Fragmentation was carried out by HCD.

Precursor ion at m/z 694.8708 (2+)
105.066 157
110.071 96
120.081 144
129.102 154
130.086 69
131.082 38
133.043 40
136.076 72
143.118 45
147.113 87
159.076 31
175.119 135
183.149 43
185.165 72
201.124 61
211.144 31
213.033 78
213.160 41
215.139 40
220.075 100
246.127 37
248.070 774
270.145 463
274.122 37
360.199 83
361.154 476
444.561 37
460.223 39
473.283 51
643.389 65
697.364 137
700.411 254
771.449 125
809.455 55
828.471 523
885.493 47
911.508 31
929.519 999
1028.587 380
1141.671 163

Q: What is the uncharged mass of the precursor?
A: Neutral mass: 1387.727 Da; formula: (m/z − 1.00728) × 2.

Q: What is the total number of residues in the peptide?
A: Length: 14 residues.

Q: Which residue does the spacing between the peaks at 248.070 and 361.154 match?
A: The match is leucine or isoleucine (L/I): gap 113.084, residue mass 113.084.

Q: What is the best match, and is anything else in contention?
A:
1) SC(cam)LVTGAGGLLGQR 99%

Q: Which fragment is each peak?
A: 131.082: int TG-CO, 133.043: C(cam) immonium, 159.076: int TG, 175.119: y1, 185.165: int LV-CO, 201.124: int VT, 213.160: int LV, 220.075: a2, 246.127: int C(cam)L-CO, 248.070: b2, 274.122: int C(cam)L, 360.199: y3, 361.154: b3, 460.223: b4, 473.283: y4, 643.389: y6, 700.411: y7, 771.449: y8, 828.471: y9, 911.508: y10-H2O, 929.519: y10, 1028.587: y11, 1141.671: y12

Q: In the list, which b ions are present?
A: b2, b3 and b4.